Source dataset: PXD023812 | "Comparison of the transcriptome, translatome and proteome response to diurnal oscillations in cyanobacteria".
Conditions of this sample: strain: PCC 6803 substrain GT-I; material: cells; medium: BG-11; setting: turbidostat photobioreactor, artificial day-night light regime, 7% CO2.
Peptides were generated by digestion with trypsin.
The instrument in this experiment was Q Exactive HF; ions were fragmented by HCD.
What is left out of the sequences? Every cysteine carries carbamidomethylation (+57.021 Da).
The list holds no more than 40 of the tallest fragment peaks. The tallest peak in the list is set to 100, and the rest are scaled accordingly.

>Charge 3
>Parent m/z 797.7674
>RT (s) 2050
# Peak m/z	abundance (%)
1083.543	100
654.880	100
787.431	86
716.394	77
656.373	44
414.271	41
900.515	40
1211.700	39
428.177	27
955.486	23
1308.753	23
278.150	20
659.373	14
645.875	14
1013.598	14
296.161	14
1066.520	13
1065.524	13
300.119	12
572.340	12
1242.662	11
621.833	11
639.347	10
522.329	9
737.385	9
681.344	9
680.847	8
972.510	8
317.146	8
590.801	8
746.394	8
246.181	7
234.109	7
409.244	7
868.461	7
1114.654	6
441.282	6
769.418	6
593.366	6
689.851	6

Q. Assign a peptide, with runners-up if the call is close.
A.
1) KLAQSQPSDQPPTLIAGSGTPAVK (near certain)

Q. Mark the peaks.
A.
- 246.181: y2
- 278.150: internal PPT-H2O
- 296.161: internal PPT
- 300.119: internal PSD
- 409.244: internal PPTL
- 414.271: y4
- 428.177: internal QPSD
- 441.282: b4
- 522.329: internal PPTLI
- 572.340: y6
- 590.801: b11²⁺
- 593.366: internal PPTLIA
- 639.347: b6-NH3
- 645.875: y14-H2O²⁺
- 654.880: y14²⁺
- 656.373: b6
- 659.373: y7
- 680.847: b13-H2O²⁺
- 681.344: b13-NH3²⁺
- 689.851: b13²⁺
- 716.394: y8
- 737.385: b14-H2O²⁺
- 746.394: b14²⁺
- 769.418: y9-H2O
- 787.431: y9
- 868.461: y18²⁺
- 900.515: y10
- 955.486: b9
- 1013.598: y11
- 1065.524: b10-H2O
- 1066.520: b10-NH3
- 1083.543: b10
- 1114.654: y12
- 1211.700: y13
- 1308.753: y14

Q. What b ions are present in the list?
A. b4, b6, b9, b10, b11, b13 and b14.

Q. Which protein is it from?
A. DNA ligase (lig, P73196), residues 33 to 56.